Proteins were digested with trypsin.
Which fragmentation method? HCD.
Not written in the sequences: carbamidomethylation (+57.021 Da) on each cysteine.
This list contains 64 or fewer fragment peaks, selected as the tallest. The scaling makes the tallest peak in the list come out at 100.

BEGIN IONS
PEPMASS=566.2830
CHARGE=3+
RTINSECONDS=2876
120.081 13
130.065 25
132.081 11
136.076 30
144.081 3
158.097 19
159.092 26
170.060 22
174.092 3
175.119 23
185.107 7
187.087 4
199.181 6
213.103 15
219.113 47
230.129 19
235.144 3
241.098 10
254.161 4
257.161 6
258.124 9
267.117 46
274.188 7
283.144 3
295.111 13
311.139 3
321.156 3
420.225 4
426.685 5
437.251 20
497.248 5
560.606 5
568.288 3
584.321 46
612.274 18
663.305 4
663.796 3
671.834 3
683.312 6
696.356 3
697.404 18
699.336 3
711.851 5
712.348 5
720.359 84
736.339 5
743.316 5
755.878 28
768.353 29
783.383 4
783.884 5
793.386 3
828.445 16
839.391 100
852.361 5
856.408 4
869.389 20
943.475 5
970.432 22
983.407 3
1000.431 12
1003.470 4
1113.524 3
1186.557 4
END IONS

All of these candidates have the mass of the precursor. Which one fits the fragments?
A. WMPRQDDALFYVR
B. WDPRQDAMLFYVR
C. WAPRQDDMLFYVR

Answer: C (WAPRQDDMLFYVR). Matched b and y ions: 9 for A, 10 for B and 15 for C.

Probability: 0.99
Peak identities:
| m/z | ion |
|---|---|
| 120.081 | immonium F |
| 136.076 | immonium Y |
| 159.092 | immonium W |
| 175.119 | y1 |
| 230.129 | a2 |
| 254.161 | int(PR) |
| 257.161 | y2-17 |
| 258.124 | b2 |
| 274.188 | y2 |
| 283.144 | int(FY-28) |
| 311.139 | int(FY) |
| 420.225 | y3-17 |
| 426.685 | b7-17^2+ |
| 437.251 | y3 |
| 497.248 | int(PRQD) |
| 560.606 | p-17^3+ |
| 584.321 | y4 |
| 612.274 | int(PRQDD) |
| 671.834 | y10^2+ |
| 697.404 | y5 |
| 711.851 | y11-17^2+ |
| 712.348 | y11-17^2+ M+1 |
| 720.359 | y11^2+ |
| 743.316 | int(PRQDDM) |
| 755.878 | y12^2+ |
| 828.445 | y6 |
| 852.361 | b7-17 |
| 869.389 | b7 |
| 943.475 | y7 |
| 983.407 | b8-17 |
| 1000.431 | b8 |
| 1113.524 | b9 |
| 1186.557 | y9 |